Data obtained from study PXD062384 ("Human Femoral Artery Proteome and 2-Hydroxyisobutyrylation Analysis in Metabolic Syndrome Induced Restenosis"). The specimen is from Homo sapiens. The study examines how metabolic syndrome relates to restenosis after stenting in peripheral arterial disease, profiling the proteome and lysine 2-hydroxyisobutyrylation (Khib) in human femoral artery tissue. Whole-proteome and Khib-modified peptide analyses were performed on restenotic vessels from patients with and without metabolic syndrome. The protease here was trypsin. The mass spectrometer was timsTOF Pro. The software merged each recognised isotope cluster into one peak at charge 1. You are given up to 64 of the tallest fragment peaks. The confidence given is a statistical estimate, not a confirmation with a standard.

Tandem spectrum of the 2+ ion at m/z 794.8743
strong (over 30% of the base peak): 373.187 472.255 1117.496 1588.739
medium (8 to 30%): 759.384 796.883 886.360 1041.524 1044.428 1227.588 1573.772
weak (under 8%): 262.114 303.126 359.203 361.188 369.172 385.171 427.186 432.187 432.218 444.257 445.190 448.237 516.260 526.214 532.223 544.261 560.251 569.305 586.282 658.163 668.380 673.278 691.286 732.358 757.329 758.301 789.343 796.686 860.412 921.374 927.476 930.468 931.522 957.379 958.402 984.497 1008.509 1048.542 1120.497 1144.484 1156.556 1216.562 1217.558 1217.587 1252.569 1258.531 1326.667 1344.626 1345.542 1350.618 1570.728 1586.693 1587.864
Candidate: PFQVPVTEGC[+57.0215]DPSR, confident
Modified residues: carbamidomethylation on C10; Chemical formula: C68H105N19O23S; Calculated mass: 1587.7351 Da; Precursor error: -0.7 ppm; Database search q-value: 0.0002; Peptide ends: one end was not made by the enzyme; Order not shown by the fragments: P1-F2, T7-E8, G9-D11, P12-R14
Annotated peaks:
precursor	1588.739
y10	1117.496
b4	472.255
b3	373.187
y8	921.374
b5	569.305
y3	359.203
y6	691.286
y12	1344.626
b6	668.380
y11	1216.562
y6-H2O	673.278